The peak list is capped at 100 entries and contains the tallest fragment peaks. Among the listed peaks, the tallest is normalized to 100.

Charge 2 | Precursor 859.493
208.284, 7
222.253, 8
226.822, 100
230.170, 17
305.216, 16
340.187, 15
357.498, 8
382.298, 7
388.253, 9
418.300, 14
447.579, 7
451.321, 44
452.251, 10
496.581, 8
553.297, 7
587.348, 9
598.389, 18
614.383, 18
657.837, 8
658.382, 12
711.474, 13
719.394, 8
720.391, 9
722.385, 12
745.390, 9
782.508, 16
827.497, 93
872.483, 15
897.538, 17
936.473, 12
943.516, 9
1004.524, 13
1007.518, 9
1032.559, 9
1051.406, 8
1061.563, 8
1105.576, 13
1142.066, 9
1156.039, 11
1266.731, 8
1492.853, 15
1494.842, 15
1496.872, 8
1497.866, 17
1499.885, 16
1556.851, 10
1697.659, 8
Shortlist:
* [TMTpro]-M[Oxidation]GAAAVDALFK[TMTpro] | 0.99
Monoisotopic mass: 1716.9730 Da
Explained intensity: 43%
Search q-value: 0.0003
Protein match: ATP-dependent 6-phosphofructokinase (pfkA, Q6MI00)
Protein's organism: Bdellovibrio bacteriovorus
Residues the ladder does not order: G2-A5
Identified fragments: 827.497 (precursor-64^2), 451.321 (y1), 598.389 (y2), 897.538 (y5), 782.508 (y4), 305.216 (whole tag), 872.483 (b7-64), 711.474 (y3), 658.382 (b5-64), 936.473 (b7), 722.385 (b5), 452.251 (b1), 943.516 (b8-64), 1007.518 (b8), 587.348 (b4-64), 1266.731 (y10)

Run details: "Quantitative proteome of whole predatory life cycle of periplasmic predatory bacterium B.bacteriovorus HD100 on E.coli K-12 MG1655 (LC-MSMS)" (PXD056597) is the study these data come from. The sample was prepared from Bdellovibrio bacteriovorus HD100. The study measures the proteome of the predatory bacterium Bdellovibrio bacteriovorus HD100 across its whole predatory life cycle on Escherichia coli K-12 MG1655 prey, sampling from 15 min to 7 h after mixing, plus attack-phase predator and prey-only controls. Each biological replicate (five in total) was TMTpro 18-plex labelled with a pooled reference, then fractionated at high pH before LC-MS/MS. Sample conditions: strain: HD100 and K-12 MG1655; material: cell pellet; genotype: wild type; medium: Ca/HEPES buffer. The sample was digested using trypsin. Instrument | Orbitrap Fusion Lumos.